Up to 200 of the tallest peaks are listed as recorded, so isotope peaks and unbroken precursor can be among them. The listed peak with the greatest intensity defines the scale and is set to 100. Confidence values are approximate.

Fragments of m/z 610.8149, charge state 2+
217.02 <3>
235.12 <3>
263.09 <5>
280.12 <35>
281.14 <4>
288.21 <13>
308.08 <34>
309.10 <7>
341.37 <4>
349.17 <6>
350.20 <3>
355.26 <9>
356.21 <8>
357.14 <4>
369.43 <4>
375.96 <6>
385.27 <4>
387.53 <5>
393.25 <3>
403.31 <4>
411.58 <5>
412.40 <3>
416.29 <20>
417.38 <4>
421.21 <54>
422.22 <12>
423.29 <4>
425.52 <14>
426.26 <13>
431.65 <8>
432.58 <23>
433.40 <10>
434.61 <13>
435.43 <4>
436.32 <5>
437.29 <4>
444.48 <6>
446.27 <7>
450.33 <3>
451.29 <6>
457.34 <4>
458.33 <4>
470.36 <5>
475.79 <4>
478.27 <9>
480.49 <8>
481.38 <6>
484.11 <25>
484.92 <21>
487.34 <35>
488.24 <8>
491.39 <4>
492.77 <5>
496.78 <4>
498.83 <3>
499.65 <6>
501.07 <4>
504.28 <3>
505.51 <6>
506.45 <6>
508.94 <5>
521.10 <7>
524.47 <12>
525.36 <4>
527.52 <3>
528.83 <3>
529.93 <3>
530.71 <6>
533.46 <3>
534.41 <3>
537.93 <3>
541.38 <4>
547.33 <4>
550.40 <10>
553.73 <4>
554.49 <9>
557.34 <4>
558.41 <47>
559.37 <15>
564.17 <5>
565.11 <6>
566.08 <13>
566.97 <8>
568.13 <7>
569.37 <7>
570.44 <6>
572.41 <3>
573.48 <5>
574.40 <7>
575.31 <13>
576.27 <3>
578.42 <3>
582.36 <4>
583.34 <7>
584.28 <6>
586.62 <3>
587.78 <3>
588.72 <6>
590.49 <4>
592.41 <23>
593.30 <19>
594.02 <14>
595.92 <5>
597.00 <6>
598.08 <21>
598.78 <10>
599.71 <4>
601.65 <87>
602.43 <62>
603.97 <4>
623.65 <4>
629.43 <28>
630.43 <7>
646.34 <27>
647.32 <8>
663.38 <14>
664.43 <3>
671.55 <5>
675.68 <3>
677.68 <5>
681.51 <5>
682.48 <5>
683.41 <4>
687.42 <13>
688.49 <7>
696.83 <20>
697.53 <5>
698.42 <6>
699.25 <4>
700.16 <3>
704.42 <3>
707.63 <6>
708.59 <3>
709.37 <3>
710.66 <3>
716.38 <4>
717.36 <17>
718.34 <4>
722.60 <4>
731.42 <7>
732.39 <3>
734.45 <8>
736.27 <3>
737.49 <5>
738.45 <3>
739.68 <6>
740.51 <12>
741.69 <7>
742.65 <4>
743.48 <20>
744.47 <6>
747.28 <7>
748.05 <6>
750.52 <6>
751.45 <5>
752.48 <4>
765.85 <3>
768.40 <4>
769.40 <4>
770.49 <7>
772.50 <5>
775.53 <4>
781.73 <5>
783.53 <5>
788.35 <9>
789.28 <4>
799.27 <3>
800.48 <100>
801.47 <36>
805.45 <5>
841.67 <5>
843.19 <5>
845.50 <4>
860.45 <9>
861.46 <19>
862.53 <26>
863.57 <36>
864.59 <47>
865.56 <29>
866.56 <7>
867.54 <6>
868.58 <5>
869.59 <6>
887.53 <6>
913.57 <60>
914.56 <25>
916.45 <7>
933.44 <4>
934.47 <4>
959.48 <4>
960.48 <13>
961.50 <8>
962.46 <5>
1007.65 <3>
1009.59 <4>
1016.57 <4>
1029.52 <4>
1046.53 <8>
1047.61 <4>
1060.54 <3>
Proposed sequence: C[+57.0215]FLGNAAAQLR (near certain, 99%)
Modifications: carbamidomethylation on C1
Molecular formula: C52H85N17O15S
Calculated monoisotopic mass: 1219.6132 Da
Share of listed intensity explained: 42%
Cleavages seen: 9 of 10
Species: Chlamydomonas reinhardtii
Precursor neutral mass: 1219.615 Da
Marked peaks:
- 288.21: y2 +LR
- 416.29: y3 +Q
- 487.34: y4 +A
- 558.41: y5 +A
- 629.43: y6 +A
- 743.48: y7 +N
- 800.48: y8 +G
- 913.57: y9 +L
- 308.08: b2 +C[+57.0215]F
- 421.21: b3 +L
- 478.27: b4 +G
- 592.41: b5 +N
- 663.38: b6 +A
- 734.45: b7 +A
- 805.45: b8 +A
- 933.44: b9 +Q
- 1046.53: b10 +L
- 575.31: b5-17
- 646.34: b6-17
- 716.38: b7-18
- 717.36: b7-17
- 788.35: b8-17
- 916.45: b9-17
- 1029.52: b10-17
- 280.12: a2
- 393.25: a3
- 601.65: parent-18^2
- 417.38: y3 13C
- 422.22: b3 13C
- 488.24: y4 13C
- 559.37: y5 13C
- 576.27: b5-17 13C
- 630.43: y6 13C
- 647.32: b6-17 13C
- 664.43: b6 13C
- 718.34: b7-17 13C
- 744.47: y7 13C
- 789.28: b8-17 13C
- 801.47: y8 13C
- 914.56: y9 13C
- 1047.61: b10 13C

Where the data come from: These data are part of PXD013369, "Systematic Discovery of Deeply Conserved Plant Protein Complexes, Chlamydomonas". The sample was obtained from Chlamydomonas reinhardtii. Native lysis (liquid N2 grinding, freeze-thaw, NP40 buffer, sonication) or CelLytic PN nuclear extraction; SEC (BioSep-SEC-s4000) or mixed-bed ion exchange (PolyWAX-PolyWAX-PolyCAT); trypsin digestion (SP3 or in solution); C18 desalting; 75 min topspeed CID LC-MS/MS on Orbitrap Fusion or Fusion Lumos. The sample: run type: fraction series; strain: UTEX 2337 (cell wall-less); material: whole cells; extract: nuclear extract (CelLytic PN kit); method: size exclusion fractionation (BioSep-SEC-s4000), Orbitrap Fusion; fraction: 27. Protease for the digest: trypsin. The fragment scans are low resolution (about ±0.5 m/z).